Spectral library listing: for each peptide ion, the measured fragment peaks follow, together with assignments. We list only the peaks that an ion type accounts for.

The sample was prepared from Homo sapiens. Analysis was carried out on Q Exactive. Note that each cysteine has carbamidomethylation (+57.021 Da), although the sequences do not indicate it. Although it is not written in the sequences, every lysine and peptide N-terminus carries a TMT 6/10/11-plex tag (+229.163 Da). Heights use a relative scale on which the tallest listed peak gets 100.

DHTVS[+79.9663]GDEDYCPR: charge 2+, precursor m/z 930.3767
110.07 | 17 "immonium H"
112.09 | 7 "immonium R-17"
133.04 | 3 "immonium C(cam)"
136.08 | 11 "immonium Y"
158.09 | 8 "y_1-17"
175.12 | 20 "y_1"
230.17 | 67 "whole tag"
239.11 | 3 "int HT"
255.15 | 38 "y_2-17"
272.17 | 21 "y_2"
345.20 | 77 "b_1"
415.18 | 7 "y_3-17"
432.20 | 8 "y_3"
454.26 | 13 "a_2"
482.26 | 20 "b_2"
555.31 | 6 "a_3"
565.29 | 6 "b_3-18"
583.30 | 17 "b_3"
595.27 | 100 "y_4"
664.36 | 3 "b_4-18"
682.37 | 6 "b_4"
710.29 | 8 "y_5"
751.39 | 9 "b_5-98"
839.34 | 24 "y_6"
881.39 | 16 "precursor-98^2"
923.44 | 10 "b_7-98"
1011.38 | 6 "y_8"
1080.41 | 8 "y_9-98"
1167.51 | 14 "b_9-98"
1179.47 | 9 "y_10-98"
1280.52 | 9 "y_11-98"
1417.59 | 12 "y_12-98"
Estimated confidence: 99%

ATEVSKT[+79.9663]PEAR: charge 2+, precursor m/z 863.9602
112.09 | 13 "immonium R-17"
157.11 | 3 "y_1-18"
158.09 | 10 "y_1-17"
175.12 | 41 "y_1"
199.11 | 4 "int PE-28"
227.10 | 5 "int PE"
229.13 | 3 "y_2-17"
230.17 | 57 "whole tag"
246.16 | 100 "y_2"
273.21 | 18 "a_1"
301.21 | 18 "b_1"
402.26 | 4 "b_2"
472.25 | 78 "y_4"
503.30 | 4 "a_3"
531.30 | 19 "b_3"
555.29 | 4 "y_5-98"
630.37 | 10 "b_4"
717.40 | 4 "b_5"
814.97 | 11 "precursor-98^2"
815.48 | 13 "precursor-98^2 M+1"
1157.69 | 37 "b_7-98"
Estimated confidence: 99%

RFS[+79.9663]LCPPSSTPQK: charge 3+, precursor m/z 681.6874
101.07 | 6 "immonium Q"
120.08 | 5 "immonium F"
133.04 | 7 "immonium C(cam)"
230.17 | 100 "whole tag"
264.13 | 8 "int PPS-18"
282.15 | 6 "int PPS"
301.20 | 5 "y_3^2"
301.68 | 6 "b_3-98^2"
358.23 | 5 "b_4-98^2"
369.18 | 5 "int PPSS"
376.28 | 56 "y_1"
487.31 | 9 "y_2-17"
504.33 | 15 "y_2"
584.36 | 6 "y_3-17"
601.39 | 84 "y_3"
602.40 | 17 "y_3 M+1"
702.43 | 6 "y_4"
715.45 | 5 "b_4-98"
789.47 | 9 "y_5"
876.49 | 6 "y_6"
973.55 | 6 "y_7"
1070.61 | 6 "y_8"
Estimated confidence: 99%

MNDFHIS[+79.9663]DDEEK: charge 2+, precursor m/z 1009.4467
102.06 | 12 "immonium E"
110.07 | 17 "immonium H"
230.17 | 100 "whole tag"
376.28 | 92 "y_1"
505.32 | 4 "y_2"
590.28 | 27 "b_3"
634.36 | 9 "y_3"
737.35 | 6 "b_4"
749.39 | 5 "y_4"
846.42 | 4 "a_5"
874.41 | 7 "b_5"
1046.52 | 5 "y_7-98"
1330.64 | 4 "y_9-98"
Estimated confidence: 90%